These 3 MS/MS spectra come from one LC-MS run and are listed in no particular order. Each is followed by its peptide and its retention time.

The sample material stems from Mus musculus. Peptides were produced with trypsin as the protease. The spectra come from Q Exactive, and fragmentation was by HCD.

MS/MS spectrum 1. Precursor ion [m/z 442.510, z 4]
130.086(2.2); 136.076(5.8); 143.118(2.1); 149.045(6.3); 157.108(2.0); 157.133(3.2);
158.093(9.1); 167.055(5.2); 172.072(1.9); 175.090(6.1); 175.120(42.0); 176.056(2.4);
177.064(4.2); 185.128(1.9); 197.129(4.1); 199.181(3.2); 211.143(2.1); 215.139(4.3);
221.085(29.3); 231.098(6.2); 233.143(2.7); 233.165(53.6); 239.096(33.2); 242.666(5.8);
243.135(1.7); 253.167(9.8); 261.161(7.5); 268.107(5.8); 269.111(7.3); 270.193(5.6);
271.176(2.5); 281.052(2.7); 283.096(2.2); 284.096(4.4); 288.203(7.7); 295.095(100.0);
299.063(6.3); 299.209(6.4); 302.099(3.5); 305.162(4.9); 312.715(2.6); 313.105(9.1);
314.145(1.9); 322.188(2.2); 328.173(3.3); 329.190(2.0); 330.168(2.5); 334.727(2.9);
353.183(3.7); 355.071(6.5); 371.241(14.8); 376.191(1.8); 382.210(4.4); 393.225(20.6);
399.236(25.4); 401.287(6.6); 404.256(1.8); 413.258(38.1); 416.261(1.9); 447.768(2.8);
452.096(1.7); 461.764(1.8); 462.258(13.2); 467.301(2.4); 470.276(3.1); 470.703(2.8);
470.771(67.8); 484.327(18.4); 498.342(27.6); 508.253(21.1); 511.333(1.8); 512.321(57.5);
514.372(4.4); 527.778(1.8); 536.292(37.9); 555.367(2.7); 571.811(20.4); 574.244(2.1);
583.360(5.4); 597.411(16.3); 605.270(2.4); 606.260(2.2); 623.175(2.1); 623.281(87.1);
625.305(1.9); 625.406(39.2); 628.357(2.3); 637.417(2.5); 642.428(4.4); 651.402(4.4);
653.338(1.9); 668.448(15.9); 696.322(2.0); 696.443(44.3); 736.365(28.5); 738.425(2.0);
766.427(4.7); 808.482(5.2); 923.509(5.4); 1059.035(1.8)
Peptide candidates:
- IREILAMN[Deamidated]GNRPILR - 0.99
Annotated peaks: 175.120 -> y1, 288.203 -> y2, 401.287 -> y3, 498.342 -> y4, 413.258 -> y7^2, 470.771 -> y8^2, 536.292 -> y9^2, 571.811 -> y10^2, 628.357 -> y11^2, 270.193 -> b2, 399.236 -> b3, 512.321 -> b4, 625.406 -> b5, 696.443 -> b6, 157.108 -> y1-H2O, 158.093 -> y1-NH3, 271.176 -> y2-NH3, 637.417 -> y5-NH3, 808.482 -> y7-NH3, 923.509 -> y8-NH3, 462.258 -> y8-NH3^2, 527.778 -> y9-NH3^2, 253.167 -> b2-NH3, 382.210 -> b3-NH3, 371.241 -> a3, 484.327 -> a4, 597.411 -> a5, 668.448 -> a6, 157.133 -> int LA-CO, 172.072 -> int GN, 185.128 -> int LA, 211.143 -> int PI, 215.139 -> int EI-CO, 243.135 -> int EI, 328.173 -> int GNR
tR = 35.0 min

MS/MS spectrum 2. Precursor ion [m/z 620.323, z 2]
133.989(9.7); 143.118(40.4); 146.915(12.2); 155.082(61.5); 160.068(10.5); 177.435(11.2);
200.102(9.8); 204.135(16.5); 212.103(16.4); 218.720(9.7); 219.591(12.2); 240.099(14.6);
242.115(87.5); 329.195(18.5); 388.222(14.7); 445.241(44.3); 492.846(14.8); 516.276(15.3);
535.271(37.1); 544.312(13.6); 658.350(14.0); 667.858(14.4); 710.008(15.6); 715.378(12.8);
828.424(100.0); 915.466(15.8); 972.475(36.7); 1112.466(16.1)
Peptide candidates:
- GLPGSP[Oxidation]GNVGPSGK - 0.90
Annotated peaks: 204.135 -> y2, 388.222 -> y4, 445.241 -> y5, 544.312 -> y6, 658.350 -> y7, 715.378 -> y8, 828.424 -> y9, 915.466 -> y10, 972.475 -> y11, 535.271 -> y12^2, 143.118 -> a2, 155.082 -> int PG, 242.115 -> int PGS
tR = 16.9 min

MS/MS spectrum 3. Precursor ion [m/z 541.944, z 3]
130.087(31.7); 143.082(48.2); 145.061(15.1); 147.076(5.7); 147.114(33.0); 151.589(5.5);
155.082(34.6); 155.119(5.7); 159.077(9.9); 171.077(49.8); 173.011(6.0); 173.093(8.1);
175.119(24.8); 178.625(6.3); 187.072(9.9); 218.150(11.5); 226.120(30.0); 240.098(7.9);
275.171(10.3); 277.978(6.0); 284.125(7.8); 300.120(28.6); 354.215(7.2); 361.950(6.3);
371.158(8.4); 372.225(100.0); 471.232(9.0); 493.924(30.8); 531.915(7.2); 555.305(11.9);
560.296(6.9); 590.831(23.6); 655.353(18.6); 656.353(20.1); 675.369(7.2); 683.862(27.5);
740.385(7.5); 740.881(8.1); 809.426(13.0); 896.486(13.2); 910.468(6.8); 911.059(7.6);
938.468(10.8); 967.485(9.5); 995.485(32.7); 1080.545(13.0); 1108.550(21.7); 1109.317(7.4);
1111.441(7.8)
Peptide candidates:
- GSP[Oxidation]GEAGRPGEAGLPGAK - 0.90
Annotated peaks: 147.114 -> y1, 218.150 -> y2, 275.171 -> y3, 372.225 -> y4, 896.486 -> y10, 555.305 -> y12^2, 590.831 -> y13^2, 655.353 -> y14^2, 683.862 -> y15^2, 740.385 -> y16^2, 493.924 -> y16^3, 145.061 -> b2, 130.087 -> y1-NH3, 354.215 -> y4-H2O, 240.098 -> b3-H2O, 226.120 -> int PGA, 284.125 -> int PGE, 300.120 -> int P[Oxidation]GE, 371.158 -> int P[Oxidation]GEA, 740.881 -> y16^2+i
tR = 16.8 min